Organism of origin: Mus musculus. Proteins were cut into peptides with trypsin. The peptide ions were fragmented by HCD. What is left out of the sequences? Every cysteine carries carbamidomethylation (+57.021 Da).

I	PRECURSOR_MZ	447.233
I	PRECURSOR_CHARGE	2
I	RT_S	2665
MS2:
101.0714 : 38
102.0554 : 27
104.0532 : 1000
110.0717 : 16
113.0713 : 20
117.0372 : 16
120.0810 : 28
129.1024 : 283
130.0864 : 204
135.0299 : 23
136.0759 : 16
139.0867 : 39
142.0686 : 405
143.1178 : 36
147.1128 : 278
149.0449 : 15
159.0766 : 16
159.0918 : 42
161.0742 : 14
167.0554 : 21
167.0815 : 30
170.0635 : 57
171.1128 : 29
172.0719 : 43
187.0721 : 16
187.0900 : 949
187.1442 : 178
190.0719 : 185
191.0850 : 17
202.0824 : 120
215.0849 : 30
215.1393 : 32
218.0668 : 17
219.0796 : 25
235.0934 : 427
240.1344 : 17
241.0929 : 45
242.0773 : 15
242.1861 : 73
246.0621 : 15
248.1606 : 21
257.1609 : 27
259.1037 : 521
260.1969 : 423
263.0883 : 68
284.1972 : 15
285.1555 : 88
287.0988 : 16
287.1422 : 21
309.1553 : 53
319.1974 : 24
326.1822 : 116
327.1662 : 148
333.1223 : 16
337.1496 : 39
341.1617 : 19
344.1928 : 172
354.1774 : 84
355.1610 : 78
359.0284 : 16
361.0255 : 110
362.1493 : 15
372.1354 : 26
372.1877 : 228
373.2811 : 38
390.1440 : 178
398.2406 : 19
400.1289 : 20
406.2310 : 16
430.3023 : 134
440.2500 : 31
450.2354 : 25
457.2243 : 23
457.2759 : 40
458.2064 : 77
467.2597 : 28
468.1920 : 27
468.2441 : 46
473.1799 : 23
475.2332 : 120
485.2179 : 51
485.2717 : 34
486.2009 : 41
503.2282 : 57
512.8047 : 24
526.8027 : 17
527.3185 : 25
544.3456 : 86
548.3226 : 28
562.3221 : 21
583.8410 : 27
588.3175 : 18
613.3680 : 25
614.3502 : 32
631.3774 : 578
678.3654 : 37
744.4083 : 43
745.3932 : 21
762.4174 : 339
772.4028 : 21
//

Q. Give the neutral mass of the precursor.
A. Neutral mass = 2 × (m/z − 1.00728) = 892.451 Da.

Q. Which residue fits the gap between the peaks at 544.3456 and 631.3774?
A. Gap of 87.0318 observed, consistent with residue mass 87.0320 for serine (S).

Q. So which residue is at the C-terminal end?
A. Lysine (K).

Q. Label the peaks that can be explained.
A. 147.1128 = y1 | 260.1969 = y2 | 373.2811 = y3 | 430.3023 = y4 | 544.3456 = y5 | 631.3774 = y6 | 762.4174 = y7 | 263.0883 = b2 | 129.1024 = y1-H2O | 130.0864 = y1-NH3 | 242.1861 = y2-H2O | 527.3185 = y5-NH3 | 613.3680 = y6-H2O | 614.3502 = y6-NH3 | 744.4083 = y7-H2O | 745.3932 = y7-NH3 | 235.0934 = a2 | 241.0929 = internal SNG-H2O | 259.1037 = internal SNG | 284.1972 = internal GIL | 285.1555 = internal NGI | 333.1223 = internal MSN | 372.1877 = internal SNGI | 390.1440 = internal MSNG | 398.2406 = internal NGIL | 104.0532 = immonium M

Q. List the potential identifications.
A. MMSNGILK (almost certain, 99%)

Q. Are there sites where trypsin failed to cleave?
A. Zero missed sites.